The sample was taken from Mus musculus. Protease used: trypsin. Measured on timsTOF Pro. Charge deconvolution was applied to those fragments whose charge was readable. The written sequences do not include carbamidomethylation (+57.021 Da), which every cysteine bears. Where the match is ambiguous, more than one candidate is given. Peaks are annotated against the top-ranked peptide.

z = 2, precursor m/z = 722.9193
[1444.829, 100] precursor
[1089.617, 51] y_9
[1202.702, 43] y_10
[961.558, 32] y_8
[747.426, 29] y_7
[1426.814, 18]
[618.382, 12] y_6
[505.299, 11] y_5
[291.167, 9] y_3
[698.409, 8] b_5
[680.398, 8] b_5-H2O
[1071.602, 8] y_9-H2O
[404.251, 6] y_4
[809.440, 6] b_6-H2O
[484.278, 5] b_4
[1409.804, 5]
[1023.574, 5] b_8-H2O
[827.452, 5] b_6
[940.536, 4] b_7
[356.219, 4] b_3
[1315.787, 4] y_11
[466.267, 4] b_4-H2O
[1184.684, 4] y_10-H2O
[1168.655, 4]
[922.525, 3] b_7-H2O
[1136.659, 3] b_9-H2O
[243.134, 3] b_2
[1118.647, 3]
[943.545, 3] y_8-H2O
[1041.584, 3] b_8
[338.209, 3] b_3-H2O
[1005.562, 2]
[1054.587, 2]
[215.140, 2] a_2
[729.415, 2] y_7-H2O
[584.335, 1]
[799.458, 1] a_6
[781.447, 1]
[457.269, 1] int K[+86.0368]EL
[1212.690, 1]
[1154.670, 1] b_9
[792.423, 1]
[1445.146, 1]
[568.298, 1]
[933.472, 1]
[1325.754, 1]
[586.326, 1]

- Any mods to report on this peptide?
  Yes. What should be reported: hydroxyisobutyrylation on K5.

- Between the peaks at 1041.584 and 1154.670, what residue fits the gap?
  The spacing comes out at 113.086. That corresponds to leucine or isoleucine (L/I), residue mass 113.084.

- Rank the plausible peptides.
  ELIQK[+86.0368]ELTIGSK
Reliability: 0.90
Could also be: none in contention

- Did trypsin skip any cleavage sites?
  Zero missed sites.

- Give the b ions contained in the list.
  b2, b3, b4, b5, b6, b7, b8 and b9.